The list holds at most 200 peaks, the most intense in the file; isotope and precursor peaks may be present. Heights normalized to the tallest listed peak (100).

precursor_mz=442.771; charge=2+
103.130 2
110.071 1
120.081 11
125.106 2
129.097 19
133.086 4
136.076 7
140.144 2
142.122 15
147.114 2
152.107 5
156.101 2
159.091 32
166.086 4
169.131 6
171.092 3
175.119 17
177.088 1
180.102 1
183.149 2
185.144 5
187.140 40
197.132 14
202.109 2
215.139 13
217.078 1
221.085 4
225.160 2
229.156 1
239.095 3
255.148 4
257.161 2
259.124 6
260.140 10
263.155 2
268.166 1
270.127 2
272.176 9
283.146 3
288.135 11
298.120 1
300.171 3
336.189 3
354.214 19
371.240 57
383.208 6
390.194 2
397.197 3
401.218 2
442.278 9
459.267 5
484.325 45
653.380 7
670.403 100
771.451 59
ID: ITWLPVR
Assignment confidence: very high
Modifications: none; Calculated monoisotopic mass: 883.5280 Da; Bonds covered: 5 of 6; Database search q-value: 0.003; Observed mass: 883.527 Da; Specificity: one end was not made by the enzyme
Identified fragments:
175.119 y(1)
371.240 y(3)
484.325 y(4)
670.403 y(5)
771.451 y(6)
215.139 b(2)
401.218 b(3)
257.161 y(2)-NH3
354.214 y(3)-NH3
653.380 y(5)-NH3
383.208 b(3)-H2O
260.140 TW-CO internal
272.176 WL-CO internal
288.135 TW internal
300.171 WL internal
159.091 immonium W

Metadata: Protease: trypsin.